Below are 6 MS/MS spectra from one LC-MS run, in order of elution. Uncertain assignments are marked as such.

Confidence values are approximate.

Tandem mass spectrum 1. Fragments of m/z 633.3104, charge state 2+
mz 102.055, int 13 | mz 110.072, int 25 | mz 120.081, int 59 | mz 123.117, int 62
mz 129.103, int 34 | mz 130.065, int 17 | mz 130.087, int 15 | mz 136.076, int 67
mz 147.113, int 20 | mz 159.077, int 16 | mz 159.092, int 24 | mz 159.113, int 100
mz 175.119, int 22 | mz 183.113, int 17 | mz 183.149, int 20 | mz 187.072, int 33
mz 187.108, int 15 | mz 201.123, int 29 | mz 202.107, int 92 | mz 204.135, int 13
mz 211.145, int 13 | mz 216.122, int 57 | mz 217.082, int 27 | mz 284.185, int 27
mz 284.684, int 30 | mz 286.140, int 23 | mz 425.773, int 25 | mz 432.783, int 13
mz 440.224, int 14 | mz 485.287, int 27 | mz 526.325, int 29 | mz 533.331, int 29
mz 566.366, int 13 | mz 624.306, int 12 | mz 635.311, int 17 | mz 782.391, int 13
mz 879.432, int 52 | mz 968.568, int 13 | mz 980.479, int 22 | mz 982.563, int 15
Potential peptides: unassigned
Observed mass: 1264.606 Da

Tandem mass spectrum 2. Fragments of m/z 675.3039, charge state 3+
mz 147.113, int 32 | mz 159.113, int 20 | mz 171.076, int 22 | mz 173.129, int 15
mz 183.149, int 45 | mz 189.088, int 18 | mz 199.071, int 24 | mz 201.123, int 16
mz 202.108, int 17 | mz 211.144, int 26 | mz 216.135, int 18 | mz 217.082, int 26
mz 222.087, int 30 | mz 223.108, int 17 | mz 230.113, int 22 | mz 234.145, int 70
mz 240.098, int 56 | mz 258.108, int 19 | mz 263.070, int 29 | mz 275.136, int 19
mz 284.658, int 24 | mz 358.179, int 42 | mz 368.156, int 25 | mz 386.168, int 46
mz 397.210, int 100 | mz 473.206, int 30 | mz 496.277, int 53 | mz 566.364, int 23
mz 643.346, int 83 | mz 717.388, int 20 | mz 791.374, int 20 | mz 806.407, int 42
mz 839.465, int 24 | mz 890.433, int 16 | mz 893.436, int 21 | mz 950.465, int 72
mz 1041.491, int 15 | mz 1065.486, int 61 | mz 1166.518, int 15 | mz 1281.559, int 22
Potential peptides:
1. [Acetyl]-NTQPIM[Oxidation]DTDGSYFVYSK (prob. 0.85)
2. anything else (prob. 0.15)
Elemental formula: C89H130N20O32S | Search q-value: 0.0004 | Observed mass: 2022.890 Da
Assigned peaks:
147.113 y1+
234.145 y2+
397.210 y3+
496.277 y4+
643.346 y5+
806.407 y6+
893.436 y7+
950.465 y8+
1065.486 y9+
1281.559 y11+
258.108 b2+
386.168 b3+
216.135 y2-H2O+
240.098 b2-H2O+
368.156 b3-H2O+
230.113 a2+
183.149 internal PI-CO
189.088 internal DT-CO
199.071 internal DT-H2O
211.144 internal PI
217.082 internal DT
263.070 internal M[Oxidation]D
358.179 internal PIM[Oxidation]
473.206 internal PIM[Oxidation]D

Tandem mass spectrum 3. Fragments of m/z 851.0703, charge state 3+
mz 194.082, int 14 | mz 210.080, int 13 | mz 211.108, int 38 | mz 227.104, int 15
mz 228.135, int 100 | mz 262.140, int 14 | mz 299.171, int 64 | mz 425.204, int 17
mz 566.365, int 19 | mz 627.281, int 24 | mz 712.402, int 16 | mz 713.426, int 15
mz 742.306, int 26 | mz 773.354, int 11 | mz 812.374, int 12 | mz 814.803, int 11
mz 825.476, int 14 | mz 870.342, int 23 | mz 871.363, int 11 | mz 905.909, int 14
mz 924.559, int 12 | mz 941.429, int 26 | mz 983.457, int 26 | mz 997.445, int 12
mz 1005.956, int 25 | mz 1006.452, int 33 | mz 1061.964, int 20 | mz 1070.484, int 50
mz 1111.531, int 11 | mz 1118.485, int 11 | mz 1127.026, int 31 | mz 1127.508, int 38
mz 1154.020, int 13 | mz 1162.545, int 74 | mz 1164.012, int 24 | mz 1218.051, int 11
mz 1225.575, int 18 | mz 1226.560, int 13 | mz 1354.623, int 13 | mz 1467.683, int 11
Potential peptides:
1. VQALEEANNDLENKIQDW[Oxidation]YDK (prob. 0.90)
Elemental formula: C110H167N29O41 | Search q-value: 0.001 | Observed mass: 2550.189 Da
Assigned peaks:
262.140 y2+
425.204 y3+
627.281 y4+
742.306 y5+
983.457 y7+
1111.531 y8+
1225.575 y9+
1354.623 y10+
1467.683 y11+
905.909 y14++
941.429 y15++
1005.956 y16++
1070.484 y17++
1127.026 y18++
1162.545 y19++
1226.560 y20++
228.135 b2+
299.171 b3+
997.445 y16-NH3++
1061.964 y17-NH3++
1118.485 y18-NH3++
1154.020 y19-NH3++
1218.051 y20-NH3++
211.108 b2-NH3+
1006.452 y16++ M+1

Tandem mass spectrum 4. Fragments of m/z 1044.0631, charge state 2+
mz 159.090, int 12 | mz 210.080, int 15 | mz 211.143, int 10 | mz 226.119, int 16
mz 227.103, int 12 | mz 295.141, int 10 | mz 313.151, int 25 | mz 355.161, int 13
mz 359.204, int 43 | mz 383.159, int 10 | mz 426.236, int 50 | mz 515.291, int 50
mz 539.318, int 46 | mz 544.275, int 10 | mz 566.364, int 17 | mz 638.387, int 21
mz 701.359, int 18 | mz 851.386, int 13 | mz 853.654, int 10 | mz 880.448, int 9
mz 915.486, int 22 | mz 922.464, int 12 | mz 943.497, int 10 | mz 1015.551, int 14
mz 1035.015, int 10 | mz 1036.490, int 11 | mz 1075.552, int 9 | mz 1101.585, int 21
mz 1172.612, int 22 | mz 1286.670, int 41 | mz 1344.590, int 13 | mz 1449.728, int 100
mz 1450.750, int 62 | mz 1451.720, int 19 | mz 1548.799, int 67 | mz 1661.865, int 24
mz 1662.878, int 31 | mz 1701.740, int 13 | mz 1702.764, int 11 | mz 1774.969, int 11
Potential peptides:
1. SPQLLVYNAK[Carboxymethyl]TLADGVPSR (prob. 0.75)
2. anything else (prob. 0.25)
Observed mass: 2086.112 Da
Assigned peaks:
359.204 y3+
515.291 y5+
701.359 y7+
1101.585 y10+
1286.670 y12+
1449.728 y13+
1548.799 y14+
1661.865 y15+
1774.969 y16+
313.151 b3+
426.236 b4+
539.318 b5+
638.387 b6+
915.486 b8+
1172.612 b10+
943.497 y17-NH3++
295.141 b3-H2O+
226.119 internal PQ
1662.878 y15+ M+1

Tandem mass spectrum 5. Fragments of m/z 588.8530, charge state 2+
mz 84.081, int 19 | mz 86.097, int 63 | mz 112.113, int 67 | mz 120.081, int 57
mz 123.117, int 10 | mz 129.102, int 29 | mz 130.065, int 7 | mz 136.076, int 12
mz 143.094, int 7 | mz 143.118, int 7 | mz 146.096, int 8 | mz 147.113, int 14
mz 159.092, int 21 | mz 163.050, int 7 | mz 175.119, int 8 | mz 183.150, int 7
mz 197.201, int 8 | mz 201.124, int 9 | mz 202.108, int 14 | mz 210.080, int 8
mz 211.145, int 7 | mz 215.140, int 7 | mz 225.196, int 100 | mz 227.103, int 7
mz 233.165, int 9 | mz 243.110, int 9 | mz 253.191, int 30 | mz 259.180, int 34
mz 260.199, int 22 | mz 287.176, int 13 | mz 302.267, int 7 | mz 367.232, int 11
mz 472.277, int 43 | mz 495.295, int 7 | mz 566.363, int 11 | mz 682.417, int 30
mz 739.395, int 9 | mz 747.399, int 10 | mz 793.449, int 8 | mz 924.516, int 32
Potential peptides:
1. [Delta:H(2)C(2)]-LINQPLPDLK (prob. 0.85)
2. anything else (prob. 0.15)
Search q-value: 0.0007 | Observed mass: 1175.691 Da
Assigned peaks:
147.113 y1+
260.199 y2+
472.277 y4+
682.417 y6+
924.516 y8+
253.191 b2+
367.232 b3+
495.295 b4+
129.102 y1-H2O+
793.449 y7-NH3+
112.113 a1+
225.196 a2+
183.150 internal PL-CO
211.145 internal PL
243.110 internal NQ
84.081 Imm-K-NH3
86.097 Imm-L/I

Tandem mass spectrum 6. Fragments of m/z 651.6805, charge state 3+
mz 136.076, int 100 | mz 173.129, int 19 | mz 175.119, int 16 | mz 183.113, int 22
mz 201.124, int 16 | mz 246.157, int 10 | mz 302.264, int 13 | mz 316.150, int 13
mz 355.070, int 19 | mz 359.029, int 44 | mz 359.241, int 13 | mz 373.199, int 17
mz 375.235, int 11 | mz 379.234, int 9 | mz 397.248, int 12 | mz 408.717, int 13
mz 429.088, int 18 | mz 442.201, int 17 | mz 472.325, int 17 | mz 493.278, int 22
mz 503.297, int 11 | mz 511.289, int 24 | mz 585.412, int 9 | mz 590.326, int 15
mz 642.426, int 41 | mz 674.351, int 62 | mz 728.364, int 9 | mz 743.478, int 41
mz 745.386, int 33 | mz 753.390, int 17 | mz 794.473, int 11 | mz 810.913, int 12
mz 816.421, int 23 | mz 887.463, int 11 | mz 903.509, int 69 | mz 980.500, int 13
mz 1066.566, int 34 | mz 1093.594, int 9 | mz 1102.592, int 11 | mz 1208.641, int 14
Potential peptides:
1. [Delta:H(2)C(2)]-VGLTNYAAAYC[Carbamidomethyl]TGLLLAR (prob. 0.85)
2. anything else (prob. 0.15)
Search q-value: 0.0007 | Observed mass: 1952.020 Da
Assigned peaks:
175.119 y1+
246.157 y2+
359.241 y3+
472.325 y4+
585.412 y5+
642.426 y6+
743.478 y7+
903.509 y8+
1066.566 y9+
1208.641 y11+
183.113 b2+
397.248 b4+
511.289 b5+
674.351 b6+
745.386 b7+
816.421 b8+
887.463 b9+
379.234 b4-H2O+
493.278 b5-H2O+
728.364 b7-NH3+
136.076 Imm-Y

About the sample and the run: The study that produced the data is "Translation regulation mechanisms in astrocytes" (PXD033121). Sampled organism(s): Mus musculus. Protein digestion was performed with trypsin. Measured on Q Exactive HF (HCD).